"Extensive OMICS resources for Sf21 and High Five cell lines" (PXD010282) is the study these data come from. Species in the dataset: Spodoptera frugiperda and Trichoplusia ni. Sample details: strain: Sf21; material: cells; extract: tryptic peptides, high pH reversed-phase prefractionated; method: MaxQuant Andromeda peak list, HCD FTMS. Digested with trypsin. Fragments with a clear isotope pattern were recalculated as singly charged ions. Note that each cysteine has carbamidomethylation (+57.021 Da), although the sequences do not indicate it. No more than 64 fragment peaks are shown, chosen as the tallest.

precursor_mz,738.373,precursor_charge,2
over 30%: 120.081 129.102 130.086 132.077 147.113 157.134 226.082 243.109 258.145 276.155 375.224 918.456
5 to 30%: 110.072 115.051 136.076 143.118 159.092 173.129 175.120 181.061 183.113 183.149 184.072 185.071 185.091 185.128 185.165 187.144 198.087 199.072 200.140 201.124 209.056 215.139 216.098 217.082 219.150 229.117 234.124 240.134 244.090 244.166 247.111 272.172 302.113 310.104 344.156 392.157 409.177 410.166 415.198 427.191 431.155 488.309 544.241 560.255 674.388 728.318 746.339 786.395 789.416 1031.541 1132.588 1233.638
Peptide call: NQTTIEDWIVEK
Estimated probability: 0.99
Mods: none
Observed mass: 1474.731 Da
Order not fixed by the main ion series: N1-Q2
Explained peaks: 147.113 [y1] | 276.155 [y2] | 375.224 [y3] | 488.309 [y4] | 674.388 [y5] | 789.416 [y6] | 918.456 [y7] | 1031.541 [y8] | 1132.588 [y9] | 1233.638 [y10] | 243.109 [b2] | 344.156 [b3] | 129.102 [y1-H2O] | 130.086 [y1-NH3] | 258.145 [y2-H2O] | 226.082 [b2-NH3] | 427.191 [b4-H2O] | 187.144 [int. TI-CO] | 201.124 [int. VE-CO] | 215.139 [int. TI] | 229.117 [int. VE] | 302.113 [int. DW] | 415.198 [int. DWI] | 431.155 [int. EDW] | 544.241 [int. IEDW] | 159.092 [imm. W]